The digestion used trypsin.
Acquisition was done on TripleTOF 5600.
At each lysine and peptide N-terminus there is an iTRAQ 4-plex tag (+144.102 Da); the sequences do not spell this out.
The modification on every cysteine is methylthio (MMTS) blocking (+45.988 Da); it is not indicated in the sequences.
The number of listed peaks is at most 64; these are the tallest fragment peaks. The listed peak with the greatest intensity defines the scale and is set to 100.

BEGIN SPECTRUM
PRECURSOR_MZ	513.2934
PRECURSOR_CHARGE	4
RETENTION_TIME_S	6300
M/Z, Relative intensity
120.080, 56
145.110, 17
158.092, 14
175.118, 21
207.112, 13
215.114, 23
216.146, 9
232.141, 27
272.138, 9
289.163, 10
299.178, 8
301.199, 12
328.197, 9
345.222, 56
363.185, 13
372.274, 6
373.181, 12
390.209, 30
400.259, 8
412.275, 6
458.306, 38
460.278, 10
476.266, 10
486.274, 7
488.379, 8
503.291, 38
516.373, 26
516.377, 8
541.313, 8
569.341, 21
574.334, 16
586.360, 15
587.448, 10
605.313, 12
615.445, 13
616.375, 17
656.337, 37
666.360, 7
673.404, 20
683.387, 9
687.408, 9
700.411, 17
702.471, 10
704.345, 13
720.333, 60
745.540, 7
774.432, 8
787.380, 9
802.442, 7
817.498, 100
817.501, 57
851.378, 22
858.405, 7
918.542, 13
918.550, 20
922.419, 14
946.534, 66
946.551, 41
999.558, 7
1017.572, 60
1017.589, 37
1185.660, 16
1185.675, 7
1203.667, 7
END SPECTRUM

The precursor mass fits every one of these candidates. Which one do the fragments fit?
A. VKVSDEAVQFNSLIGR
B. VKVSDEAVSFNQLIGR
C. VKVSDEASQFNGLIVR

Option B, VKVSDEAVSFNQLIGR. Number of matched b and y ions: 10 for A, 13 for B and 7 for C.

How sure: secure, 98%
Ion assignments: y(1)+ 175.12; y(2)+ 232.14; y(3)+ 345.22; y(4)+ 458.31; y(5)+ 586.36; y(6)+ 700.41; b(2)+ 516.37; b(3)+ 615.45; b(4)+ 702.47; b(5)+ 817.50; b(6)+ 946.55; b(7)+ 1017.59; b(9)+ 1203.67; y(1)-NH3+ 158.09; y(2)-NH3+ 215.11; y(3)-NH3+ 328.20; y(5)-NH3+ 569.34; y(6)-NH3+ 683.39; b(7)-H2O+ 999.56; b(9)-H2O+ 1185.68; a(2)+ 488.38; a(3)+ 587.45; a(6)+ 918.55; int KV 372.27; int KVSD 574.33; F immonium 120.08; intact tag 145.11